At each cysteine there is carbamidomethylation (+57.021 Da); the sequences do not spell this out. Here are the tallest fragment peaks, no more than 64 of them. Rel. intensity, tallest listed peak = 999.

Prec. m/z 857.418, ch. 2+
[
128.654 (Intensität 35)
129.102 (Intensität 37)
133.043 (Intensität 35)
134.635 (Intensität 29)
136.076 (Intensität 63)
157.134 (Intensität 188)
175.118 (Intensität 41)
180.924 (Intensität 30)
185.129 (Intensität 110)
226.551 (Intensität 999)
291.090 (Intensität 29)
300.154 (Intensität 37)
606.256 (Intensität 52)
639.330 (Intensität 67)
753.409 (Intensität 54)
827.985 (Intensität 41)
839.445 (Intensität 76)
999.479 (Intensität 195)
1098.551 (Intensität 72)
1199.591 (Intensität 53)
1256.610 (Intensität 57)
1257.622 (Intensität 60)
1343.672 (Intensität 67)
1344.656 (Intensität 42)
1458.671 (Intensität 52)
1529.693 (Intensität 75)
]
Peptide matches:
  AIADSGTVCSIGYMLR 0.99
Modifications: only the fixed ones
Theoretical neutral mass: 1712.8226 Da
Share of listed intensity explained: 45%
Bond coverage: 9 of 15
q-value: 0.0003
Neutral mass: 1712.821 Da
Labelled peaks: {"y8": 999.479, "a2": 157.134, "b2": 185.129, "y7": 839.445, "y14": 1529.693, "y9": 1098.551, "y5": 639.330, "immonium Y": 136.076, "y11 M+1": 1257.622, "y11": 1256.610, "y10": 1199.591, "y13": 1458.671, "y1": 175.118, "int(IAD)": 300.154, "immonium C(cam)": 133.043}

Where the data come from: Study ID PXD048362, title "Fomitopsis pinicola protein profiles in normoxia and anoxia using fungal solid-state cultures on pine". The sample analysed here came from Fomitopsis pinicola. The peptides result from digestion with trypsin. Instrument used: Orbitrap Exploris 480.